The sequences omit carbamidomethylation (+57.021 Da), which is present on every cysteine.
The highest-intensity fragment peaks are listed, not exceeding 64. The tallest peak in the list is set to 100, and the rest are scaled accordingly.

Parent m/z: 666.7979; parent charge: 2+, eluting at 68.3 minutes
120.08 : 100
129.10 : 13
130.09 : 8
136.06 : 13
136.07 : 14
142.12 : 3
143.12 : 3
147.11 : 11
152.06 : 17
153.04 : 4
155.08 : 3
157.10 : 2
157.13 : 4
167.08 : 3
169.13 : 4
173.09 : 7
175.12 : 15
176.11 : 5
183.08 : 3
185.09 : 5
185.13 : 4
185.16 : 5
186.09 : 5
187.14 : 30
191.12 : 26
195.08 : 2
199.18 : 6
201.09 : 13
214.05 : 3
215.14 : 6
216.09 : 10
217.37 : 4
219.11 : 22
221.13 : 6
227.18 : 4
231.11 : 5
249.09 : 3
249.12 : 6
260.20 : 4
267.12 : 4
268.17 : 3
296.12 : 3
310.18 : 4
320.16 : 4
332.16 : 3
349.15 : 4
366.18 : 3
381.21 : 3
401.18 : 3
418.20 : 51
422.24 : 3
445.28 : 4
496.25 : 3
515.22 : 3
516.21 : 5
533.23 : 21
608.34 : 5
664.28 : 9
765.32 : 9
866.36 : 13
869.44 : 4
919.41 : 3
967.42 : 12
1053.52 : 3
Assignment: FAFTTTMN[+0.9840]GGER
P(correct): 99%
Other possibilities: n/a
Modifications: deamidation on N8; Chemical formula: C57H85N15O20S; Precursor mass error: -0.3 ppm; Explained intensity: 54%; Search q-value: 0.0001; From protein: Na(+)-translocating NADH-quinone reductase subunit A (nqrA, B4EUT4); Protein positions: 361-372; Species: Proteus mirabilis; Order not shown by the fragments: F1-A2, G9-E11
Peak labels: 120.08 [imm. F], 175.12 [y1], 191.12 [a2], 219.11 [b2], 221.13 [int FT-CO], 231.11 [int FT-H2O], 249.12 [int FT], 320.16 [int AFT], 366.18 [b3], 401.18 [y4-NH3], 418.20 [y4], 515.22 [y5-H2O], 516.21 [y5-NH3], 533.23 [y5], 664.28 [y6], 765.32 [y7], 866.36 [y8], 967.42 [y9]

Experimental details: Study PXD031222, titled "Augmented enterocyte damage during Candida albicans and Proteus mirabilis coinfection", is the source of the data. Species in the dataset: Candida albicans and Proteus mirabilis HI4320. Experimental condition: strain: HI4320; medium: KBM cell culture medium; treatment: none (unconditioned medium); time: 5 h. Protease for the digest: trypsin. MS instrument: Q Exactive HF.